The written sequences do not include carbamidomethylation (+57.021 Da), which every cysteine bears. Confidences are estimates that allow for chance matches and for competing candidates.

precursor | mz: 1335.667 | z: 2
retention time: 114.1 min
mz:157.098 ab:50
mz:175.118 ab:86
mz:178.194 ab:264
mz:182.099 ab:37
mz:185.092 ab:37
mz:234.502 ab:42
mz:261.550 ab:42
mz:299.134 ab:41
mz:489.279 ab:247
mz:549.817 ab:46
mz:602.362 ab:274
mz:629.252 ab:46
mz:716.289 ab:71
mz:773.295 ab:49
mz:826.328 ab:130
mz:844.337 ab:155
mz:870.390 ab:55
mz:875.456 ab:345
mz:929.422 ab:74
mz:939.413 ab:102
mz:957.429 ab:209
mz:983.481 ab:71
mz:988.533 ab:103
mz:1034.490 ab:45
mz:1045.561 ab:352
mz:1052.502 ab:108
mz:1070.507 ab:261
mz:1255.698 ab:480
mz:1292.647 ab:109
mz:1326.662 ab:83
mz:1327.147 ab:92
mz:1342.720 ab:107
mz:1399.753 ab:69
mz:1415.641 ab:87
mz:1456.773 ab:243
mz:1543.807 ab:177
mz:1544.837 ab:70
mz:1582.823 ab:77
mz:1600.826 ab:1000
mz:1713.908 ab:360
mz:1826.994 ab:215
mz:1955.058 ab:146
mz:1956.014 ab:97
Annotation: a2 at 157.10, y1 at 175.12, b2 at 185.09, b4 at 299.13, y5 at 489.28, y6 at 602.36, b9 at 716.29, b10 at 773.30, b11-18 at 826.33, b11 at 844.34, y9 at 875.46, b12-18 at 939.41, b12 at 957.43, y10 at 988.53, y11 at 1045.56, b13-18 at 1052.50, b13 at 1070.51, y13 at 1255.70, prec-18^2 at 1326.66, prec-17^2 at 1327.15, y14 at 1342.72, y15 at 1399.75, b18 at 1415.64, y16 at 1456.77, y17 at 1543.81, y18-18 at 1582.82, y18 at 1600.83, y19 at 1713.91, y20 at 1826.99, y22 at 1955.06
Proposed sequence: SPGGSSGGEGALIGSGGSPLGLGTDIGGSIR, 99%
Mods: none
Molecular formula: C110H184N34O43
Share of listed intensity explained: 85%
Backbone bonds with an ion: 18 of 30
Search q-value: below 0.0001
Measured neutral mass: 2669.319 Da

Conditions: Taxon: Homo sapiens. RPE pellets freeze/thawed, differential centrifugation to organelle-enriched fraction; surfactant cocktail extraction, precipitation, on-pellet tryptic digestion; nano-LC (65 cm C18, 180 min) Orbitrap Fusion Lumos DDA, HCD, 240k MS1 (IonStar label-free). Sample details: material: retinal pigment epithelium, organelle-enriched fraction; clinical group: no AMD (Minnesota Grading System stage 1). Protease for the digest: trypsin. Instrument used: Orbitrap Fusion Lumos.